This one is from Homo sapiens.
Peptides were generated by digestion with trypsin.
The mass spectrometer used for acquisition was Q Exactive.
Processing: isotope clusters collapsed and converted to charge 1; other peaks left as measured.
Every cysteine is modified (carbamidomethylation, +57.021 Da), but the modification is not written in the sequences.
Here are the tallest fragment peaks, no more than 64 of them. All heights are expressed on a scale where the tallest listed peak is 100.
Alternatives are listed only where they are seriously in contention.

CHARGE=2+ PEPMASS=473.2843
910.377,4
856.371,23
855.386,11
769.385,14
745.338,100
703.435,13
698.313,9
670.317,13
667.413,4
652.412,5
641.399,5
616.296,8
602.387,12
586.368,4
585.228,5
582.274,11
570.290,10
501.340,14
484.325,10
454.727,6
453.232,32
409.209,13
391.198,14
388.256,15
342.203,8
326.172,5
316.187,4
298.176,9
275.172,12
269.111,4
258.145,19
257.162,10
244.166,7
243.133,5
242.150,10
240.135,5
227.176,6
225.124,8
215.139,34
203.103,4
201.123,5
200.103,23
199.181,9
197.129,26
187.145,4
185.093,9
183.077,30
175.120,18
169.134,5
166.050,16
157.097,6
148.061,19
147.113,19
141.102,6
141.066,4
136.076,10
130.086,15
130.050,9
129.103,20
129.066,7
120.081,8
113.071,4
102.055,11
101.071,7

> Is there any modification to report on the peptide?
No, there is none to report.

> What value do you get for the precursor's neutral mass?
A neutral mass of 944.554 Da follows from (m/z − 1.00728) × 2.

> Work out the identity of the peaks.
147.113 → y1
275.172 → y2
388.256 → y3
501.340 → y4
602.387 → y5
703.435 → y6
243.133 → b2
129.103 → y1-H2O
130.086 → y1-NH3
257.162 → y2-H2O
258.145 → y2-NH3
225.124 → b2-H2O
326.172 → b3-H2O
102.055 → a1
215.139 → a2
316.187 → a3
101.071 → immonium Q

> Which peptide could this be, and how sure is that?
ELTTLLQK - very strong, 99%

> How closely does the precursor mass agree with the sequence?
Calculation gives m/z 473.2844, hence an error of -0.2 ppm.

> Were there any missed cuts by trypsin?
None present.

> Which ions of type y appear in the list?
y1, y2, y3, y4, y5 and y6.

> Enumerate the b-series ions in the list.
b2.